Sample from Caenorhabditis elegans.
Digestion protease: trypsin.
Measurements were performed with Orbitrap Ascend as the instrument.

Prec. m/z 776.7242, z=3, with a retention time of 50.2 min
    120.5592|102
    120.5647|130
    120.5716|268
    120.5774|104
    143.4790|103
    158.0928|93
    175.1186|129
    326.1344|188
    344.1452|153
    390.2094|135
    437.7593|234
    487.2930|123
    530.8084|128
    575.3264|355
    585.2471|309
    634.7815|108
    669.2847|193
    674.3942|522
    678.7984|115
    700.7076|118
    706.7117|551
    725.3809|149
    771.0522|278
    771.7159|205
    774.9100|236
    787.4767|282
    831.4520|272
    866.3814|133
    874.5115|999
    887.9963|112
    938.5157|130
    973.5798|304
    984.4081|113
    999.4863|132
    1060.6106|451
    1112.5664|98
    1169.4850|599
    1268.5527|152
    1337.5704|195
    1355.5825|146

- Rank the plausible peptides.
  {"NADDRFFTSDVSVSLVK[+57.0215]NTR": 0.90}

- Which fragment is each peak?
  158.0928  a2+
175.1186  y1+
390.2094  y3+
437.7593  y7++
487.2930  y8++
530.8084  y9++
575.3264  y4+
585.2471  b10++
634.7815  b11++
669.2847  b12-H2O++
674.3942  y5+
771.0522  p-NH3+++
787.4767  y6+
866.3814  b7+
874.5115  y7+
973.5798  y8+
1060.6106  y9+
1169.4850  b10+
1268.5527  b11+
1337.5704  b12-H2O+
1355.5825  b12+

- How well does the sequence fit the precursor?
  Computed m/z 776.7241, giving +0.1 ppm error.

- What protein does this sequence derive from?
  Condensin complex subunit dpy-26 (dpy-26, G5EGE9), residues 309 to 328.